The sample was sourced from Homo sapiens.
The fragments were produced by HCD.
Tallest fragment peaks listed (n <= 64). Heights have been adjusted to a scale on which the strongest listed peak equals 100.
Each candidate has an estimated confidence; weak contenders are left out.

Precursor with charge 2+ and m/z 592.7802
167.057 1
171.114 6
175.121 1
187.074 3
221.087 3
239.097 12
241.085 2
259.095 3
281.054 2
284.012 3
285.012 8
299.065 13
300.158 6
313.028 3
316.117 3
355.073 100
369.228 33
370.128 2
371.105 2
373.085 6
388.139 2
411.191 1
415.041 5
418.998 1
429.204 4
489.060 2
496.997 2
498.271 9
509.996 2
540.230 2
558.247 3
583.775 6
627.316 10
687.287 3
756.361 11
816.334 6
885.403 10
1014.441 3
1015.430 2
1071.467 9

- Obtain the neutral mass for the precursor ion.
  It comes to 1183.546 Da, via (m/z − 1.00728) × 2.

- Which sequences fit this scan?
  * LGEEEEEPPR | high

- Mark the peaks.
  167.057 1 ?
171.114 6 b2
175.121 1 y1
187.074 3 int(GE)
221.087 3 ?
239.097 12 ?
241.085 2 int(EE-18)
259.095 3 int(EE)
281.054 2 ?
284.012 3 ?
285.012 8 ?
299.065 13 ?
300.158 6 b3
313.028 3 ?
316.117 3 int(GEE)
355.073 100 ?
369.228 33 y3
370.128 2 int(EEE-18)
371.105 2 ?
373.085 6 ?
388.139 2 int(EEE)
411.191 1 b4-18
415.041 5 ?
418.998 1 ?
429.204 4 b4
489.060 2 ?
496.997 2 ?
498.271 9 y4
509.996 2 ?
540.230 2 b5-18
558.247 3 b5
583.775 6 precursor-18^2+
627.316 10 y5
687.287 3 b6
756.361 11 y6
816.334 6 b7
885.403 10 y7
1014.441 3 y8
1015.430 2 ?
1071.467 9 y9

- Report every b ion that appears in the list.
  b2, b3, b4, b5, b6 and b7.

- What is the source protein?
  Zinc finger protein 428 (ZNF428, Q96B54), residues 131 to 140.

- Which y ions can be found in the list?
  y1, y3, y4, y5, y6, y7, y8 and y9.